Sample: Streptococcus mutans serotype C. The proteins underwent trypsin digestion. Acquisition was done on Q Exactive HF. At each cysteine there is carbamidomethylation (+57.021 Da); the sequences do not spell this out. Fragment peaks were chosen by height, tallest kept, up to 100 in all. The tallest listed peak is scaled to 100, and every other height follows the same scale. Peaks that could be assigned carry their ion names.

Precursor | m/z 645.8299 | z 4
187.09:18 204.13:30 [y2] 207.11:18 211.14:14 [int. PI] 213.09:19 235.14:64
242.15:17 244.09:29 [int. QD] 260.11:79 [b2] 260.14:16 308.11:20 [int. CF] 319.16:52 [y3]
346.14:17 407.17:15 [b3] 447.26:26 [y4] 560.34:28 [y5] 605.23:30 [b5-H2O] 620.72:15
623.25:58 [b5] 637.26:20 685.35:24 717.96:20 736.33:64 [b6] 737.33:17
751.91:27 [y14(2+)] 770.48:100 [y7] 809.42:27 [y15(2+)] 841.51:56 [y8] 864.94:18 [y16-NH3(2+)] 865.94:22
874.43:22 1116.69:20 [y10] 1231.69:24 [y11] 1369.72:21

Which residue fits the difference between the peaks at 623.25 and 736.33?
The gap comes to 113.08. The residue that fits is leucine or isoleucine (L/I), residue mass 113.08.

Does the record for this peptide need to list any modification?
No, none to report.

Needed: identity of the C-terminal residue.
Lysine, K.

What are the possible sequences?
- VCFSEIVQDAAEDFKAPIIKDGK - very high, 99%